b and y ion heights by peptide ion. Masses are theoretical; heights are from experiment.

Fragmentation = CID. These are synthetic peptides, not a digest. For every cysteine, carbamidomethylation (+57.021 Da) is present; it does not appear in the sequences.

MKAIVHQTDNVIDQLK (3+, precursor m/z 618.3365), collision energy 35
260.143	7	b2
388.255	4	y3
404.729	4	b7^2+
503.282	11	y4
512.766	19	b9^2+
543.332	11	b5
569.787	7	b10^2+
587.309	7	y10^2+
655.839	15	y11^2+
680.391	7	b6
705.373	15	y12^2+
715.435	4	y6
733.377	7	b13^2+
761.915	11	y13^2+
797.406	100	b14^2+
829.478	11	y7
853.948	4	b15^2+
861.481	19	y15^2+
944.505	7	y8
1024.524	7	b9
1045.552	7	y9

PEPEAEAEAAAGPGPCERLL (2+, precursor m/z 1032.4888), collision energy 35
401.287	4	y3
453.198	4	b4
524.235	4	b5
530.330	2	y4
570.795	2	y11^2+
653.278	8	b6
670.835	1	y13^2+
706.354	2	y14^2+
724.315	11	b7
770.875	1	y15^2+
787.413	12	y6
806.393	2	y16^2+
844.435	8	y7
853.357	23	b8
870.915	3	y17^2+
910.399	27	b18^2+
919.441	99	y18^2+
924.395	16	b9
941.487	56	y8
966.941	36	b19^2+
983.962	5	y19^2+
995.432	25	b10
998.509	100	y9
1066.469	32	b11
1069.546	42	y10
1123.490	20	b12
1140.583	27	y11
1211.620	28	y12
1277.564	3	b14
1340.663	18	y13
1411.700	15	y14
1540.742	7	y15
1611.780	5	y16
1663.690	2	b17
1837.875	3	y18

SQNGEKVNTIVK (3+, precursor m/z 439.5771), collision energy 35
147.113	2	y1
216.098	19	b2
246.181	1	y2
330.141	3	b3
337.216	3	y6^2+
359.265	1	y3
372.188	2	b7^2+
401.263	5	y7^2+
460.313	2	y4
494.295	23	y9^2+
516.205	2	b5
536.275	3	b10^2+
551.317	100	y10^2+
574.356	4	y5
585.809	2	b11^2+
615.346	4	y11^2+
673.424	2	y6

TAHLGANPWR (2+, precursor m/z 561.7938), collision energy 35
175.119	1	y1
310.151	22	b3
350.680	2	y6^2+
423.235	18	b4
458.251	9	y3
475.751	100	y8^2+
480.257	4	b5
511.270	4	y9^2+
551.294	6	b6
572.294	7	y4
643.331	7	y5
665.337	11	b7
700.353	61	y6
813.437	30	y7
948.469	2	b9
950.495	2	y8

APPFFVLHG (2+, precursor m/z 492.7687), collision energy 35
169.097	12	b2
213.098	2	y2
266.150	2	b3
326.182	2	y3
408.724	51	y7^2+
413.218	3	b4
425.251	3	y4
455.253	16	b8^2+
457.250	35	y8^2+
560.287	3	b5
572.319	6	y5
659.355	2	b6
719.388	5	y6
772.439	2	b7
816.440	100	y7

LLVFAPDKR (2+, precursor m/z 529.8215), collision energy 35
175.119	9	y1
227.175	35	b2
258.150	2	y4^2+
293.669	5	y5^2+
303.214	100	y2
326.244	14	b3
367.203	11	y6^2+
416.737	93	y7^2+
418.241	2	y3
473.312	28	b4
515.294	43	y4
544.349	28	b5
586.331	46	y5
733.399	84	y6
756.429	38	b7
832.468	42	y7

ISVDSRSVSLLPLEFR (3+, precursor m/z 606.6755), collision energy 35
201.123	1	b2
322.187	3	y2
331.187	19	y5^2+
387.729	4	y6^2+
422.730	2	b8^2+
451.230	3	y3
466.246	4	b9^2+
487.787	1	y8^2+
522.788	20	b10^2+
564.314	4	y4
579.330	63	b11^2+
580.837	12	y10^2+
627.856	2	b12^2+
658.352	3	b6
661.367	100	y5
684.398	1	b13^2+
702.404	2	y12^2+
748.920	2	b14^2+
759.917	8	y13^2+
774.451	8	y6
809.452	24	y14^2+
844.452	3	b8
852.968	9	y15^2+
887.535	2	y7
931.484	4	b9
974.567	4	y8
1044.568	12	b10
1157.652	8	b11

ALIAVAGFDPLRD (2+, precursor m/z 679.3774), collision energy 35
290.146	5	y2
298.213	7	b3
369.250	14	b4
381.693	2	y6^2+
403.230	1	y3
468.318	27	b5
495.256	2	y9^2+
500.283	38	y4
530.775	2	y10^2+
539.355	50	b6
587.317	13	y11^2+
596.377	18	b7
612.859	85	b12^2+
615.310	39	y5
743.445	28	b8
762.378	28	y6
819.400	100	y7
858.472	28	b9
890.437	69	y8
989.505	16	y9
1060.542	12	y10
1068.609	7	b11
1173.626	2	y11